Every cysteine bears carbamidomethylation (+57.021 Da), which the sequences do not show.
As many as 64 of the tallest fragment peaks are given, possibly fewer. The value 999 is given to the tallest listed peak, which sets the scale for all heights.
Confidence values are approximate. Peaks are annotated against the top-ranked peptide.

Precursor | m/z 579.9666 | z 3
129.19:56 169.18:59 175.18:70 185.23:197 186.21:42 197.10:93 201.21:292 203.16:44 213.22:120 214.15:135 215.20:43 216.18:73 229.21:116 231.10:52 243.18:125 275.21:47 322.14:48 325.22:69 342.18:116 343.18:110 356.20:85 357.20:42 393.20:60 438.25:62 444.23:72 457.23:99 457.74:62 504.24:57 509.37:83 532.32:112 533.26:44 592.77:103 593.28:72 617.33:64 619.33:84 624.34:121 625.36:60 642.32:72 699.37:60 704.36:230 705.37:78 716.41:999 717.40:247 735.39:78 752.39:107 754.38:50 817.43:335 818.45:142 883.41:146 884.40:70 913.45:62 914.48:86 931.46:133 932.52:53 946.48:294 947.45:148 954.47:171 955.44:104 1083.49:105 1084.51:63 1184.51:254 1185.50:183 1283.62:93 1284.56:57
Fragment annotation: y2 +KK 275.21; y4 +AY 509.37; y5 +D 624.34; y6 +Q 752.39; y7 +M 883.41; y8 +A 954.47; y9 +E 1083.49; y10 +T 1184.51; y10(2+) 592.77; y11 +V 1283.62; b2 +VN 214.15; b3 +Q 342.18; y6-NH3 735.39; b2-NH3 197.10; b3-NH3 325.22; y5 iso1 625.36; y7 iso1 884.40; y8 iso1 955.44; y9 iso1 1084.51; y10 iso1 1185.50; y11 iso1 1284.56
Candidates, best first:
1. VNQLVTEAMQDAYKK - 99%
Modified residues: none
Cleavages seen: 11 of 14
Measured neutral mass: 1736.878 Da

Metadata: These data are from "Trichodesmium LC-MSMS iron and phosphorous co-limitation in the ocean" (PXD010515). The sample originates from Trichodesmium erythraeum IMS101. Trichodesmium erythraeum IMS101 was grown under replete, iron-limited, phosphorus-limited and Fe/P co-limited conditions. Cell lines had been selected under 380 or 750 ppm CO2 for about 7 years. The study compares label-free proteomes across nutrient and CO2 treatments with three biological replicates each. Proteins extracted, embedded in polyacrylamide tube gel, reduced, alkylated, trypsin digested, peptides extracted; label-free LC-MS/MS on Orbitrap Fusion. Digestion protease: trypsin. The instrument was Orbitrap Fusion. Fragment m/z values are accurate only to about 0.5.